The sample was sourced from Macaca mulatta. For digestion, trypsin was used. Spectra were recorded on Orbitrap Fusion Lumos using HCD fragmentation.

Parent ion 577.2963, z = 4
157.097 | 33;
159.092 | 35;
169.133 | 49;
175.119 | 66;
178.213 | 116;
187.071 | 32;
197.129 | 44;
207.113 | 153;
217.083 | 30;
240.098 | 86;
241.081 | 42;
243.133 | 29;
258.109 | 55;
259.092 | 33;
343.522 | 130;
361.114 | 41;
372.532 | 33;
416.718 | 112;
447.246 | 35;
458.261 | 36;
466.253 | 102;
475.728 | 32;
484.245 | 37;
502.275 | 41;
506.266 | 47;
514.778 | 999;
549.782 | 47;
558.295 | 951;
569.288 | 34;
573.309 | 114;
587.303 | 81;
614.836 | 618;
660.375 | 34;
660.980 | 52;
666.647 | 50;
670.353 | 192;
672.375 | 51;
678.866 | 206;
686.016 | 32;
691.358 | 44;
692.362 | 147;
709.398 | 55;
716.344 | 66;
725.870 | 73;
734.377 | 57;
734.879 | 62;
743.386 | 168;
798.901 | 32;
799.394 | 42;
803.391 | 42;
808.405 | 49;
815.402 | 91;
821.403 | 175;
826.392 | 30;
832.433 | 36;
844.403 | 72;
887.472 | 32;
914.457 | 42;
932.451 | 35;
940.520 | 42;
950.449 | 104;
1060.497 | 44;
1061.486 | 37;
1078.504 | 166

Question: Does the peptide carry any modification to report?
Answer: None to report.

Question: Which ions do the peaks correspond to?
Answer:
514.778	y9^2+
558.295	y10^2+
614.836	y11^2+
678.866	y12^2+
670.353	y12-17^2+
821.403	b7
743.386	y13^2+
1078.504	b9
207.113	a2
692.362	b6
343.522	y9^3+
416.718	y7^2+
950.449	b8
466.253	y8^2+
815.402	y7-17
240.098	EQ-18 internal
175.119	y1
734.879	y13-17^2+
734.377	y13-18^2+
258.109	EQ internal
169.133	PV-28 internal
506.266	y9-17^2+
549.782	y10-17^2+
197.129	PV internal
1060.497	b9-18
691.358	y18^3+
799.394	y14-17^2+
803.391	b7-18
241.081	EE-18 internal
1061.486	b9-17
832.433	y7
458.261	KSEL internal
259.092	EE internal
372.532	y10^3+
475.728	b8^2+
798.901	y14-18^2+
217.083	SE internal
243.133	EL internal

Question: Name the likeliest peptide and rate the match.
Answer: AYKSELEEQLSPVAEETRAR [99%]
Probable second peptide in the scan: DALTSVQESQVAQQAR, charge 3, m/z 577.63; its peaks: b2 187.071, y4 502.275, y5 573.309, b6 587.303, y6 672.375, b8 844.403, y8 887.472